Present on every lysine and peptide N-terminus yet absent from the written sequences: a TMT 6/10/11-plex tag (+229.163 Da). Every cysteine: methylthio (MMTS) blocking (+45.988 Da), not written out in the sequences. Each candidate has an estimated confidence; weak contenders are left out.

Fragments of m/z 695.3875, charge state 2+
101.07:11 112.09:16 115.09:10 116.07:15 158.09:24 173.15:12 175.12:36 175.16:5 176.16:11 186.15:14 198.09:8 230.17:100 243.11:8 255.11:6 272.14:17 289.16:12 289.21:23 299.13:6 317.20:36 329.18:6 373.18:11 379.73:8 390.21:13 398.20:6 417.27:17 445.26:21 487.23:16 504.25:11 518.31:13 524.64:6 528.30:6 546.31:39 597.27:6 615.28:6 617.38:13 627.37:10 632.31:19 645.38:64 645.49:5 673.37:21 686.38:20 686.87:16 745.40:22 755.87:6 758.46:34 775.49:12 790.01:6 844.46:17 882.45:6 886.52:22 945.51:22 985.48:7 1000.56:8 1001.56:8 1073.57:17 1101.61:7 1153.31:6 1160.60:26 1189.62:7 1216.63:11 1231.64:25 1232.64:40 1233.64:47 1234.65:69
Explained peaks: 175.12 y1 +R | 289.16 y3 +GG | 390.21 y4 +T | 504.25 y5 +N | 632.31 y6 +Q | 745.40 y7 +L | 844.46 y8 +V | 945.51 y9 +T | 1073.57 y10 +Q | 317.20 b1 +S | 445.26 b2 +Q | 546.31 b3 +T | 645.38 b4 +V | 758.46 b5 +L | 886.52 b6 +Q | 1000.56 b7 +N | 1101.61 b8 +T | 158.09 y1-NH3 | 272.14 y3-NH3 | 373.18 y4-NH3 | 487.23 y5-NH3 | 615.28 y6-NH3 | 528.30 b3-H2O | 627.37 b4-H2O | 289.21 a1 | 417.27 a2 | 518.31 a3 | 617.38 a4 | 686.38 prec-H2O++ | 686.87 prec-NH3++ | 243.11 internal-QN | 329.18 internal-QTV | 101.07 immonium Q | 112.09 immonium R-NH3 | 230.17 cleaved tag | 1001.56 b7 13C
Leading candidate: SQTVLQNTGGR
Estimated probability: 0.99
Formula: C54[13C]4H101N18[15N]O20
Calculated monoisotopic mass: 1388.7575 Da
Error: +2.1 ppm
Explained intensity: 65%
Bonds covered: 9 of 10
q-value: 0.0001
Neutral mass: 1388.760 Da
Residues the ladder does not order: none

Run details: organism=Oryctolagus cuniculus. Sample details: strain: New Zealand White; material: left ventricular myocardium; tmt channels: daunorubicin-treated and saline control, 3 animals each. Cleaved with trypsin. Spectra were recorded on Q Exactive using HCD fragmentation.